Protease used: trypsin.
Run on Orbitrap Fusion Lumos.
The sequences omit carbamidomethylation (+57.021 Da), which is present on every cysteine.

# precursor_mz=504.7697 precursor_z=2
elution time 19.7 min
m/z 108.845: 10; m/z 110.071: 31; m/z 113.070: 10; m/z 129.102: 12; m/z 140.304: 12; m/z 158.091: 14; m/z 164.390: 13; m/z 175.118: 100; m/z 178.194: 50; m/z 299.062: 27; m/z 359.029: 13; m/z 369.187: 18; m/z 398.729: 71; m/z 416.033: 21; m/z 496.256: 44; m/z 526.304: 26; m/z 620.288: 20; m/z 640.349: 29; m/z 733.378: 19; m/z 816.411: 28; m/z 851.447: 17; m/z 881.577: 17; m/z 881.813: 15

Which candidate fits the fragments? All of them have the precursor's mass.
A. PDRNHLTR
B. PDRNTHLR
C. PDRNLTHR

A. Count the b and y ions that match: 7 for A, 5 for B and 5 for C.

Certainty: 99%
What each peak is: 110.071 (imm(H)); 158.091 (y1-NH3); 175.118 (y1); 369.187 (b3); 398.729 (y6++); 496.256 (p-NH3++); 526.304 (y4); 620.288 (b5); 640.349 (y5); 733.378 (b6); 816.411 (b7-H2O)